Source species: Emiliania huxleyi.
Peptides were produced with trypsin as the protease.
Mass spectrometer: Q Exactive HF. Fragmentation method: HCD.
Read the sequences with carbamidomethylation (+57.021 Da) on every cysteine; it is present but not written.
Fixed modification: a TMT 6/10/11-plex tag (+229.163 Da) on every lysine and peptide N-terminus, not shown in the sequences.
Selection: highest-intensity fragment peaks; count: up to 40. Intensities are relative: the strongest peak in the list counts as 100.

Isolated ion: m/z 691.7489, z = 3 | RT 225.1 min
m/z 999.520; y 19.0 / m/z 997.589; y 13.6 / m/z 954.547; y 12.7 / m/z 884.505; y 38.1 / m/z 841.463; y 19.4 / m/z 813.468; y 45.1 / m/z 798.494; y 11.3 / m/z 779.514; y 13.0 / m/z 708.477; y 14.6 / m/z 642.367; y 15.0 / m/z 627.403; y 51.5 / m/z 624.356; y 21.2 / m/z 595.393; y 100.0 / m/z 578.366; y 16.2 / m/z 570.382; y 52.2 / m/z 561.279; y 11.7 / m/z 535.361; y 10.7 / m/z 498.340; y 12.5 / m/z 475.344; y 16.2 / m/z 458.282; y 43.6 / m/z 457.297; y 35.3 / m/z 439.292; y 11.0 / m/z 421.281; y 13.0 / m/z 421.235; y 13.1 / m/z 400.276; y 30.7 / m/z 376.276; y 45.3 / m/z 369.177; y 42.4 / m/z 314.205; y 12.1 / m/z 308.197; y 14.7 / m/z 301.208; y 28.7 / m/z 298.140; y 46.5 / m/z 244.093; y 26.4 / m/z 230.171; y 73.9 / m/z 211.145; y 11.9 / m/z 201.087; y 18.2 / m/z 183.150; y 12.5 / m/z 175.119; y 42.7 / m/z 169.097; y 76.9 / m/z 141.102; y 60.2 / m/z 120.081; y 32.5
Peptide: AVGLGADALPAEAIPPLLR
Assignment confidence: 0.99
Elemental formula: C92[13C]4H162N23[15N]O26; Precursor mass error: +2.5 ppm; Bond coverage: 13 of 18; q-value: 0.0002; Species: Emiliania huxleyi
Marked peaks:
mz,ion
141.102,int PA-28
169.097,int PA
175.119,y_1
183.150,int LP-28
201.087,int AE
211.145,int LP
230.171,cleaved tag
244.093,int GAD
298.140,int PAE
301.208,b_1
308.197,int IPP
369.177,int PAEA
400.276,b_2
421.281,int IPPL
457.297,b_3
498.340,y_4
570.382,b_4
578.366,y_5-17
595.393,y_5
627.403,b_5
708.477,y_6
779.514,y_7
813.468,b_7
884.505,b_8
997.589,b_9